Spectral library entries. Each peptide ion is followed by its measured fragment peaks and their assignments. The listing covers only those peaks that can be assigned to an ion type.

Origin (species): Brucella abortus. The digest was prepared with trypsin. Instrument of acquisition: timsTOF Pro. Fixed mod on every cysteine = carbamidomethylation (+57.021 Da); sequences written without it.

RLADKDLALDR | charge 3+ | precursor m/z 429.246
273.12	99 (y2-NH3+)
290.15	80 (y2+)
313.23	90 (a3+)
341.23	139 (b3+)
350.19	241 (b6++)
403.23	116 (y3+)
439.23	49 (b4-NH3+)
456.26	620 (b4+)
474.27	999 (y4+)
584.35	112 (b5+)
587.35	543 (y5+)
681.37	264 (b6-H2O+)
699.38	470 (b6+)
702.38	416 (y6+)
Estimated confidence: very high

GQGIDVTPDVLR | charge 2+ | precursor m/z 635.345
243.11	202 (b3+)
286.14	94 (internal-GID)
339.16	76 (b4-NH3+)
356.20	94 (b4+)
533.80	53 (y10-H2O++)
542.29	112 (a6+)
570.29	134 (b6+)
599.35	823 (y5+)
626.34	283 (precursor-H2O++)
700.40	886 (y6+)
799.47	353 (y7+)
914.50	999 (y8+)
1084.60	519 (y10+)
Estimated confidence: very high